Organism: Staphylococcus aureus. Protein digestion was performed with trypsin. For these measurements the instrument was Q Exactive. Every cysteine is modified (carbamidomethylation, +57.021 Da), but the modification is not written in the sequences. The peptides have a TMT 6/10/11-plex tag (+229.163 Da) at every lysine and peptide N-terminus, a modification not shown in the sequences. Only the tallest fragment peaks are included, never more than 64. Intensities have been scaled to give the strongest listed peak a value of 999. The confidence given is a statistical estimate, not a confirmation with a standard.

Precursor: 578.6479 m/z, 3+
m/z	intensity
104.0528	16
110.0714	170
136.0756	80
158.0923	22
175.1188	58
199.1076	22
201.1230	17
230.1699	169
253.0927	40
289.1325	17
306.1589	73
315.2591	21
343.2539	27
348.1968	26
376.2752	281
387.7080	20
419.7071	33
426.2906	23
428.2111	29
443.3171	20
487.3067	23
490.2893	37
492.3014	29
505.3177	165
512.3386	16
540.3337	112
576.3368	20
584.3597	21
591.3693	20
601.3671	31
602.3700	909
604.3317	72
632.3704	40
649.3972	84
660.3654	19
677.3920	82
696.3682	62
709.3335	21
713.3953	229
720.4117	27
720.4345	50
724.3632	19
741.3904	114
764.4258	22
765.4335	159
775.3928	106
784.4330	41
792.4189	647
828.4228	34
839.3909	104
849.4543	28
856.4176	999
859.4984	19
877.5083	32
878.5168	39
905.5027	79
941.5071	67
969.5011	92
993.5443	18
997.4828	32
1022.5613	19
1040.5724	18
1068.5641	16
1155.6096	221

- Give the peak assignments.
  376.2752 (y1 +K), 505.3177 (y2 +E), 602.3700 (y3 +P), 765.4335 (y4 +Y), 878.5168 (y5 +L), 993.5443 (y6 +D), 343.2539 (b1 +L), 490.2893 (b2 +M[Oxidation]), 604.3317 (b3 +N), 741.3904 (b4 +H), 856.4176 (b5 +D), 969.5011 (b6 +L), 487.3067 (y2-H2O), 584.3597 (y3-H2O), 426.2906 (b2-CH4SO), 540.3337 (b3-CH4SO), 677.3920 (b4-CH4SO), 724.3632 (b4-NH3), 792.4189 (b5-CH4SO), 839.3909 (b5-NH3), 419.7071 (b5-H2O++), 905.5027 (b6-CH4SO), 1068.5641 (b7-CH4SO), 315.2591 (a1), 576.3368 (a3), 713.3953 (a4), 828.4228 (a5), 941.5071 (a6), 253.0927 (int(HD)), 104.0528 (immonium M), 110.0714 (immonium H), 136.0756 (immonium Y), 230.1699 (tag ion)

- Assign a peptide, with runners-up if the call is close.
  - LM[Oxidation]NHDLYPEK	secure, 99%

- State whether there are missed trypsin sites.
  Missed cleavages: none.

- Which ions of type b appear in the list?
  b1, b2, b3, b4, b5 and b6.

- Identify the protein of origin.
  NADPH-dependent 7-cyano-7-deazaguanine reductase (queF, Q99VP5), residues 153 to 162.